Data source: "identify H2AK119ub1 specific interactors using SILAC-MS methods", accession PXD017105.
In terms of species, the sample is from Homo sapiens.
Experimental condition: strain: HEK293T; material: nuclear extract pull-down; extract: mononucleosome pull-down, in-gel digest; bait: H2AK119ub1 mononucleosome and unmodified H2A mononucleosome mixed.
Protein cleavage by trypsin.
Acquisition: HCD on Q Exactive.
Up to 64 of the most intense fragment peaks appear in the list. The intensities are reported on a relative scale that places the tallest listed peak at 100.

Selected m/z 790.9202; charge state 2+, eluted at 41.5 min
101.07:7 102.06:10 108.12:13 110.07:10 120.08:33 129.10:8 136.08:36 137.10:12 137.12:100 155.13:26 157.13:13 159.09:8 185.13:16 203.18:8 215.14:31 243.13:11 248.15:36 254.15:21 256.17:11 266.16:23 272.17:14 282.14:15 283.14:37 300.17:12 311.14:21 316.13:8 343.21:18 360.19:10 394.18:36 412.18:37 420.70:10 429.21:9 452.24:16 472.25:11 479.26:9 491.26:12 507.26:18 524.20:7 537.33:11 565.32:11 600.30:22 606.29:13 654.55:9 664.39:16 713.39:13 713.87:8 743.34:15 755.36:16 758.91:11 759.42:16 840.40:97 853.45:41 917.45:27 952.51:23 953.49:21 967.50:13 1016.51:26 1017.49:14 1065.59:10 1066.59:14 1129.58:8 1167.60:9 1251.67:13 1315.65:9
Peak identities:
| m/z | ion |
|---|---|
| 155.13 | y(1) +K(+8.01) |
| 256.17 | y(2) +T |
| 343.21 | y(3) +S |
| 472.25 | y(4) +E |
| 600.30 | y(6) +GA |
| 713.39 | y(7) +L |
| 917.45 | y(9) +GM(+15.99) |
| 1016.51 | y(10) +V |
| 266.16 | b(2) +K(+8.01)E |
| 452.24 | b(3) +W |
| 565.32 | b(4) +L |
| 664.39 | b(5) +V |
| 137.12 | y(1)-H2O |
| 853.45 | y(9)-CH4SO |
| 952.51 | y(10)-CH4SO |
| 248.15 | b(2)-H2O |
| 537.33 | a(4) |
| 758.91 | parent-CH4SO²⁺ |
| 429.21 | internal EWL |
| 102.06 | Imm-E |
| 159.09 | Imm-W |
| 759.42 | parent-CH4SO²⁺ isotope |
Sequences that fit:
1) K(+8.01)EWLVGM(+15.99)LGAESTK(+8.01) (high, 99%)
Modified residues: a heavy SILAC label on K1, oxidation on M7 and a heavy SILAC label on K14
Elemental formula: C57[13C]12H113N13[15N]4O22S
Explained intensity: 40%
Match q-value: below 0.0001
From protein: DNA topoisomerase 2-beta (TOP2B, Q02880)
Protein positions: 1055-1068
Taxon: Homo sapiens
Neutral mass: 1579.826 Da